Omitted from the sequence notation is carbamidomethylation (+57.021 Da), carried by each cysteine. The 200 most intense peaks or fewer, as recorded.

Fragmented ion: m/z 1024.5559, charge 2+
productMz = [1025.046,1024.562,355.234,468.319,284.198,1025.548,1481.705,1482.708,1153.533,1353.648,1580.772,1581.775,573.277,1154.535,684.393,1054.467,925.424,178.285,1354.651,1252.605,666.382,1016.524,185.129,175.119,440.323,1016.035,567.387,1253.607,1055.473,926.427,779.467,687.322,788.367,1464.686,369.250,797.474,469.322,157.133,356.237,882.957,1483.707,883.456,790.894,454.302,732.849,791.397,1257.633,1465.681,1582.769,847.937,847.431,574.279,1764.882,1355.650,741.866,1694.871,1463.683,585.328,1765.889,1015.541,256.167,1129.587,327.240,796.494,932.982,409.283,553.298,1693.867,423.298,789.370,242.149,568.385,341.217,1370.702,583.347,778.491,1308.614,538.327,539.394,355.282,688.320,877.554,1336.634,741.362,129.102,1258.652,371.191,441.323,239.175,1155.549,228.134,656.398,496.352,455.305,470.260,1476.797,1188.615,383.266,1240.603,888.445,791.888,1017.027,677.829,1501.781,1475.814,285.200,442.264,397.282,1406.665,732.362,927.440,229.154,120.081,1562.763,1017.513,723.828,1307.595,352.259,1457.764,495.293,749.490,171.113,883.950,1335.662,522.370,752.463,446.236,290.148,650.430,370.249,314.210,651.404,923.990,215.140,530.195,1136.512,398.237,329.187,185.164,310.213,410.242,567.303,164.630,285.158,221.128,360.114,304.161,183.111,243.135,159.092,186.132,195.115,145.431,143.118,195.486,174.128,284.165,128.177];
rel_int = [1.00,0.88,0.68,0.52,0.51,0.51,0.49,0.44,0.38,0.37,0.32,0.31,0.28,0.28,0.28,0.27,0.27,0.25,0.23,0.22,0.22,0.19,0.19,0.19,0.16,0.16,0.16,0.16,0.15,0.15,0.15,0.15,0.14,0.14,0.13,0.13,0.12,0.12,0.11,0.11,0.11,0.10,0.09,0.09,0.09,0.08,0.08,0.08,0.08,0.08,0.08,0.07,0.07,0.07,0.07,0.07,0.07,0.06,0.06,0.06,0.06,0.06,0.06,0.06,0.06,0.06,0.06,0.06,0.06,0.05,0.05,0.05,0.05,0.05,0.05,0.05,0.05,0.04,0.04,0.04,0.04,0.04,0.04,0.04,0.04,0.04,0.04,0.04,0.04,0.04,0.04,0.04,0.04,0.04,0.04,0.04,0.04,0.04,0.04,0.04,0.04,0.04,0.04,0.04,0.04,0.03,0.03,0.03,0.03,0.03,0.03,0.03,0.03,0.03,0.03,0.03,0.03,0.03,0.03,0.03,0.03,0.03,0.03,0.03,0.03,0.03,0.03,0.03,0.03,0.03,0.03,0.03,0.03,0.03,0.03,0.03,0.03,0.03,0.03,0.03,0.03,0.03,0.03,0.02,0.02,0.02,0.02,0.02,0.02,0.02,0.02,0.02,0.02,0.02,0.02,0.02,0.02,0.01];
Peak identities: 143.118 [internal VA-CO], 157.133 [a2], 159.092 [imm(W)], 171.113 [internal VA], 175.119 [y1], 185.129 [b2], 186.132 [b2 M+1], 228.134 [internal VQ], 284.198 [b3], 285.200 [b3 M+1], 290.148 [y2], 327.240 [a4], 341.217 [internal LVQ], 355.234 [b4], 356.237 [b4 M+1], 383.266 [internal VALV], 397.282 [internal LVAL], 440.323 [a5], 441.323 [a5 M+1], 442.264 [internal LVQT], 468.319 [b5], 469.322 [b5 M+1], 539.394 [a6], 567.387 [b6], 573.277 [y4], 574.279 [y4 M+1], 687.322 [y5], 688.320 [y5 M+1], 732.362 [y12-H2O^2], 732.849 [y12-NH3^2], 741.362 [y12^2], 741.866 [y12^2 M+1], 778.491 [b8-H2O], 779.467 [b8-NH3], 788.367 [y6], 789.370 [y6 M+1], 790.894 [y13^2], 791.397 [y13^2 M+1], 796.494 [b8], 847.431 [y14^2], 847.937 [y14^2 M+1], 877.554 [b9-H2O], 882.957 [y15^2], 883.456 [y15^2 M+1], 883.950 [y15^2 M+2], 923.990 [y16-NH3^2], 925.424 [y7], 926.427 [y7 M+1], 1015.541 [precursor-H2O^2], 1016.035 [precursor-NH3^2], 1054.467 [y8], 1055.473 [y8 M+1], 1136.512 [y9-NH3], 1153.533 [y9], 1154.535 [y9 M+1], 1155.549 [y9 M+2], 1252.605 [y10], 1253.607 [y10 M+1], 1335.662 [y11-H2O], 1336.634 [y11-NH3], 1353.648 [y11], 1354.651 [y11 M+1], 1355.650 [y11 M+2], 1463.683 [y12-H2O], 1464.686 [y12-NH3], 1465.681 [y12-NH3 M+1], 1475.814 [b14], 1481.705 [y12], 1482.708 [y12 M+1], 1483.707 [y12 M+2], 1562.763 [y13-H2O], 1580.772 [y13], 1581.775 [y13 M+1], 1582.769 [y13 M+2], 1693.867 [y14], 1694.871 [y14 M+1], 1764.882 [y15], 1765.889 [y15 M+1]
Best hit: ALVALVQTVVEHTNPWDR
Confidence: fairly confident
Monoisotopic mass: 2047.0851 Da; Backbone bonds with an ion: 15 of 17; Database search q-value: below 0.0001; Protein match: Tudor domain-containing protein 7 (Tdrd7, Q8K1H1); Organism: Mus musculus; Observed mass: 2047.097 Da

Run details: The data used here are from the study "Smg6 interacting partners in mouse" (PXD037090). The sample was prepared from Mus musculus. Conditions of this sample: material: chromatoid body from testis; genotype: control (Smg6 floxed, Ngn3-Cre negative); extract: DDX4 immunoprecipitation (chromatoid body isolation). Proteins were subjected to digestion with trypsin. The fragmentation method was HCD, and the measurements were made on LTQ Orbitrap Elite.